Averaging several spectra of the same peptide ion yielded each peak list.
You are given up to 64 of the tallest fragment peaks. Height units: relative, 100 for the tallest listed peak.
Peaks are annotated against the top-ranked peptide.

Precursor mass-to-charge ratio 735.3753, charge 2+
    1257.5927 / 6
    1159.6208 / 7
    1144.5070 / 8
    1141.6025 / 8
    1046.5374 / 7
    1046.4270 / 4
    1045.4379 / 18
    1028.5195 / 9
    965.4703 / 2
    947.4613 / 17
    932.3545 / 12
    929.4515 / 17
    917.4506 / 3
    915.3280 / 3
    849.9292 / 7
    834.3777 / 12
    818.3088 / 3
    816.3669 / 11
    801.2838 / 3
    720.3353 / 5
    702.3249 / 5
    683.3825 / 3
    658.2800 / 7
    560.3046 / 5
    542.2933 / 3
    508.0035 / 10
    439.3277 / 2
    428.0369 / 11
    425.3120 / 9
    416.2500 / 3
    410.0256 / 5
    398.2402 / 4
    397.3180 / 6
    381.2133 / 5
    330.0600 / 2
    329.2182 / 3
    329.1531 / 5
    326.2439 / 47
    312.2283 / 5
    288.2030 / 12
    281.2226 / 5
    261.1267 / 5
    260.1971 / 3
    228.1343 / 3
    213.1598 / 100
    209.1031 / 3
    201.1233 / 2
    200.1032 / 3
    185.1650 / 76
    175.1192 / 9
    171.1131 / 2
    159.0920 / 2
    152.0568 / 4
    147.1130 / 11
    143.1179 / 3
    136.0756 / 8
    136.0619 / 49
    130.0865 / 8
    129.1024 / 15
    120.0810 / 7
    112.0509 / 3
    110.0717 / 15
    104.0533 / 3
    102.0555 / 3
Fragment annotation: y1-18 129.10, y1-17 130.09, y1 147.11, a2 185.17, b2 213.16, internal LN 228.13, y2 260.20, internal VLV 312.23, b3 326.24, y3-98 329.22, a4 397.32, y4-98 416.25, b4 425.31, y6-98 560.30, y6 658.28, y7-98 720.34, y7-17 801.28, y7 818.31, y8-98 834.38, y8-17 915.33, y8 932.35, y9-98 947.46, y9 1045.44, y9 M+1 1046.43, y10-98 1046.54, y10 1144.51, y11-98 1159.62, y11 1257.59
Plausible peptides:
* LVLVLNC[Carbamidomethyl]GSSS[Phospho]LK - 45%
* LVLVLNC[Carbamidomethyl]GSS[Phospho]SLK - 40%
* LVLVLNC[Carbamidomethyl]GS[Phospho]SSLK - 15%
Positional isomers that this scan does not fully resolve.
Species: Escherichia coli

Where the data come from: The material is from Escherichia coli. Acquired with HCD fragmentation.